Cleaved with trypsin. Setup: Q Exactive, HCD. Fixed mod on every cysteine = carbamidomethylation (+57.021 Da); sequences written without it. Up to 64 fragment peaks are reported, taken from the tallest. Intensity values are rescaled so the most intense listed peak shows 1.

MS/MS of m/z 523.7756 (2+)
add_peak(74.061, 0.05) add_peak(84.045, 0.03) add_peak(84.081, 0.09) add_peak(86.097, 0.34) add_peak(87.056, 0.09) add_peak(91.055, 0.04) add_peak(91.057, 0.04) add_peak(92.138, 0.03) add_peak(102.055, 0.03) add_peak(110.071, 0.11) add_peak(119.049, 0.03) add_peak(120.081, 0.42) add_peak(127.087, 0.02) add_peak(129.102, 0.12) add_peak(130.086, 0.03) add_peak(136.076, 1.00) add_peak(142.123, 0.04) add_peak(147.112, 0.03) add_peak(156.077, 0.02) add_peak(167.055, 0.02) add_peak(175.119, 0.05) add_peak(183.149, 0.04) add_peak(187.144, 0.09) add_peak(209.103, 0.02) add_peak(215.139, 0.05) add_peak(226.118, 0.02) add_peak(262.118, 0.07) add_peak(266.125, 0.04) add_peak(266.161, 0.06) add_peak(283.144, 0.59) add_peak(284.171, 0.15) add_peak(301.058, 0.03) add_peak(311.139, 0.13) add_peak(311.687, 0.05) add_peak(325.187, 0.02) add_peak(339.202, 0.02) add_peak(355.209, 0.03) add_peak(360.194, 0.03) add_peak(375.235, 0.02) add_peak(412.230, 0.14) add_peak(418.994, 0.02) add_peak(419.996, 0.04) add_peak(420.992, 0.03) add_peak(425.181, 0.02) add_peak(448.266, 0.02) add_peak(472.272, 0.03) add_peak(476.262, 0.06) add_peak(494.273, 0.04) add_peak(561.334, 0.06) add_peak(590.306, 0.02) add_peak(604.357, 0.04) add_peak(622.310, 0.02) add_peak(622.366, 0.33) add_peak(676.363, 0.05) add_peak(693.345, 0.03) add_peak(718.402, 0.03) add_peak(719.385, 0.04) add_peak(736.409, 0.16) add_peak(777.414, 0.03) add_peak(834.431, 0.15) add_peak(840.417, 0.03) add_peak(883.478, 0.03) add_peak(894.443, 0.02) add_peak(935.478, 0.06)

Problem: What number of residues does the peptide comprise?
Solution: It contains 9 residues.

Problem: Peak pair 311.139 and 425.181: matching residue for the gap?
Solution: A residue mass of 114.043, that of asparagine (N), matches the observed gap of 114.042.

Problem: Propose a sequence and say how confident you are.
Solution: YFNPIGAHK (99%)

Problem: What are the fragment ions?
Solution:
- imm K-NH3, 84.081
- imm L/I, 86.097
- imm N, 87.056
- imm H, 110.071
- imm F, 120.081
- y(1)-H2O, 129.102
- y(1)-NH3, 130.086
- imm Y, 136.076
- y(1), 147.112
- internal-AH, 209.103
- internal-FN, 262.118
- internal-GAH, 266.125
- y(2)-H2O, 266.161
- a(2), 283.144
- y(2), 284.171
- b(2), 311.139
- y(6)^2, 311.687
- internal-NPI, 325.187
- internal-PIGA, 339.202
- y(3), 355.209
- y(7)-NH3^2, 360.194
- y(4), 412.230
- b(3), 425.181
- internal-PIGAH, 476.262
- y(6), 622.366
- y(7)-NH3, 719.385
- y(7), 736.409
- y(8), 883.478

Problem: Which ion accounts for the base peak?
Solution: Peak m/z 136.076 -> imm Y: the immonium ion of tyrosine.

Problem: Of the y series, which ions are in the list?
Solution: y1, y2, y3, y4, y6, y7 and y8.

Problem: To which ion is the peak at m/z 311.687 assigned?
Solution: m/z 311.687 is labelled y(6)^2, which refers to the last 6 residues (PIGAHK), charge 2+.